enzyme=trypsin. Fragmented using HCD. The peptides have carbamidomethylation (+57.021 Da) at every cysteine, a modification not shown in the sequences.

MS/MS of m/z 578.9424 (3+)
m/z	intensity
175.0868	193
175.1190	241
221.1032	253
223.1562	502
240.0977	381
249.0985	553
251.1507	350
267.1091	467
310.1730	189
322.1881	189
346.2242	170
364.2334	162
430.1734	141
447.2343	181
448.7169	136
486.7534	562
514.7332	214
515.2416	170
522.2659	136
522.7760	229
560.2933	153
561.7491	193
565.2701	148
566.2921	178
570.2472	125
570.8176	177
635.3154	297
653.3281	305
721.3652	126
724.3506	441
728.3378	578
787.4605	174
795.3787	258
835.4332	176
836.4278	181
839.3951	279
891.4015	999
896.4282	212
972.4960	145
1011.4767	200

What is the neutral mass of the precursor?
Neutral mass = 3 × (m/z − 1.00728) = 1733.805 Da.

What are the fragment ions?
310.1730: y2; 447.2343: y3; 795.3787: y6; 896.4282: y7; 448.7169: y7²⁺; 251.1507: b2; 364.2334: b3; 566.2921: b5; 653.3281: b6; 839.3951: b8; 1011.4767: b10; 346.2242: b3-H2O; 635.3154: b6-H2O; 223.1562: a2

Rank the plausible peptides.
HILSDSADTANYHYK
Conf.: high, 99%

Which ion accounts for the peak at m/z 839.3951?
m/z 839.3951 is due to b8, that is, the first 8 residues (HILSDSAD), charge 1+.